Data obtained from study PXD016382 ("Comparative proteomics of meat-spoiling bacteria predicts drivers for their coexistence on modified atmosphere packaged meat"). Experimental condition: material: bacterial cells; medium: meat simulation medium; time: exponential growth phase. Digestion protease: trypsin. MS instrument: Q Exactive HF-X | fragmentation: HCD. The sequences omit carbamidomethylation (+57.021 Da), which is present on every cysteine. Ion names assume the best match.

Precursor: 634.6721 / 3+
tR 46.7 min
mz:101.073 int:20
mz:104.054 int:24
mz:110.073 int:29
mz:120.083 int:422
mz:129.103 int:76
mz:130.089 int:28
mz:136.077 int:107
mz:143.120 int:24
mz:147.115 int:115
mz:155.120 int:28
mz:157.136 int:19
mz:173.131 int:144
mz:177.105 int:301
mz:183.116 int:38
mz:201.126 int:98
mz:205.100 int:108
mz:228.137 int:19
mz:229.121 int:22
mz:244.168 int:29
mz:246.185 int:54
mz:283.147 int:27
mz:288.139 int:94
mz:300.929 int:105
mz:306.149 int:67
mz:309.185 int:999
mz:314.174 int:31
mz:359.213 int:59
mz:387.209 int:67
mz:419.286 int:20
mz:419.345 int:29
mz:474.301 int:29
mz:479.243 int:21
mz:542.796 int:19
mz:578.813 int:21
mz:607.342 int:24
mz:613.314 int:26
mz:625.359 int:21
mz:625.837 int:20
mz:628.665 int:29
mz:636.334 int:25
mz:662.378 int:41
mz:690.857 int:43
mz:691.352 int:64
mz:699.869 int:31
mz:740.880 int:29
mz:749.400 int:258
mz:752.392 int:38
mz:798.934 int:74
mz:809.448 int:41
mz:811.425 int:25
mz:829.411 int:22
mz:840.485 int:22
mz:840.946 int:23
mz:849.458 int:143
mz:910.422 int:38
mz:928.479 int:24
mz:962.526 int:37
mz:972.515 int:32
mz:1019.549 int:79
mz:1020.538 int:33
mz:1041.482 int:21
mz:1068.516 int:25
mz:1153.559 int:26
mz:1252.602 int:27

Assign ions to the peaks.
[(101.073, "imm. Q"), (110.073, "imm. H"), (120.083, "imm. F"), (129.103, "y(1)-H2O"), (130.089, "y(1)-NH3"), (136.077, "imm. Y"), (147.115, "y(1)"), (173.131, "y(3)++"), (177.105, "a(2)"), (183.116, "int(TV-H2O)"), (201.126, "int(TV)"), (205.100, "b(2)"), (228.137, "int(VQ)"), (229.121, "int(EV)"), (246.185, "y(2)"), (288.139, "b(3)-H2O"), (306.149, "b(3)"), (387.209, "b(4)-H2O"), (474.301, "y(4)"), (479.243, "int(VQNH)"), (578.813, "y(10)++"), (628.665, "prec-H2O+++"), (690.857, "y(12)-H2O++"), (691.352, "y(12)-NH3++"), (699.869, "y(12)++"), (740.880, "y(13)-NH3++"), (749.400, "y(13)++"), (752.392, "y(6)"), (798.934, "y(14)++"), (840.946, "y(15)-NH3++"), (849.458, "y(15)++"), (962.526, "y(8)"), (1019.549, "y(9)")]

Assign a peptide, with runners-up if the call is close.
GFTVVQNHGPIYDEVVK
Estimated confidence: very strong

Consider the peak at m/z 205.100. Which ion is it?
For m/z 205.100, the assignment is b(2): the first 2 residues (GF), charge 1+.

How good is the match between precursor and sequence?
The error is +13.7 ppm, given a calculated m/z of 634.6634.

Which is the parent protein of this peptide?
Xaa-Pro peptidase family protein (RAK27_06660, A0AAW9JXH0, Carnobacterium maltaromaticum), residues 65 to 81.